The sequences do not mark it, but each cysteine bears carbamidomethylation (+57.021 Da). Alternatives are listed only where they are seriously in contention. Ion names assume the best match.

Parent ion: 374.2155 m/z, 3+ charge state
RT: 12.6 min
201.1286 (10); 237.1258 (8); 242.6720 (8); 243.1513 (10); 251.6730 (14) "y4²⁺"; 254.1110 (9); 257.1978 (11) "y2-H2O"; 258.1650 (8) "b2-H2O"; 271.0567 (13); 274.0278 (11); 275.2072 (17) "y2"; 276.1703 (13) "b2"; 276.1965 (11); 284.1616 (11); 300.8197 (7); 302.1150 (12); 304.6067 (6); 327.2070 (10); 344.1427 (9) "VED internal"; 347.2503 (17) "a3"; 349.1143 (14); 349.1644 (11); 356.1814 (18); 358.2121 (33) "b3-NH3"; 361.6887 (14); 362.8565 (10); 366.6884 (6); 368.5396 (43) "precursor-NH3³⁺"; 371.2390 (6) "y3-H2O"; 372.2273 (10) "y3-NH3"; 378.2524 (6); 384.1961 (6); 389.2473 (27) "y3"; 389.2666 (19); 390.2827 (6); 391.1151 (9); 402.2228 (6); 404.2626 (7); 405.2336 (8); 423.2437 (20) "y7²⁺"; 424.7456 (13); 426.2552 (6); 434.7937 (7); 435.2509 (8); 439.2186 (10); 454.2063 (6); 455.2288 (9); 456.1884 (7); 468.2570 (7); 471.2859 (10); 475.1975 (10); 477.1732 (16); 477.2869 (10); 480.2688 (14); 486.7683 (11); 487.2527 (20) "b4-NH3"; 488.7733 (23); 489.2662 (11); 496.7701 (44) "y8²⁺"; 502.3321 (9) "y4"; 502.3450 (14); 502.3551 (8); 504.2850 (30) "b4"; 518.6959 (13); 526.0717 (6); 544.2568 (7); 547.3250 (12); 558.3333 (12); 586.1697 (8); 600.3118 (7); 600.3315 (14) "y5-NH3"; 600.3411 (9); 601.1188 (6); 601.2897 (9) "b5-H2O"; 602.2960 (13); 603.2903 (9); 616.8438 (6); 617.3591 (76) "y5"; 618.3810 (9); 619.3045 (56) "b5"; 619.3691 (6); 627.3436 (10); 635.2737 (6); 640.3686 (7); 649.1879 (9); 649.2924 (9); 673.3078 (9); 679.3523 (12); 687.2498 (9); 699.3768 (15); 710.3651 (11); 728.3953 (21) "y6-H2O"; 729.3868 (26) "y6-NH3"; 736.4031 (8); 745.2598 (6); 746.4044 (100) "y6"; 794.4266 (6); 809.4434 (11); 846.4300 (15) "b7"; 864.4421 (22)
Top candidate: KFVEDINKK 99%
Mods: none
Mass error: -3.7 ppm
Matched intensity: 46%
Cleavages seen: 7 of 8
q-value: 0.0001
Protein: Chromosomal replication initiator protein DnaA (dnaA, A0A1G5I4A6)

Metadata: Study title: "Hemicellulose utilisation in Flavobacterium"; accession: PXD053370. The sample material stems from Flavobacterium sp. F52. Recorded for this sample: material: whole cells; medium: minimal A medium with glucose. Digestion enzyme: trypsin. MS used: Orbitrap Fusion.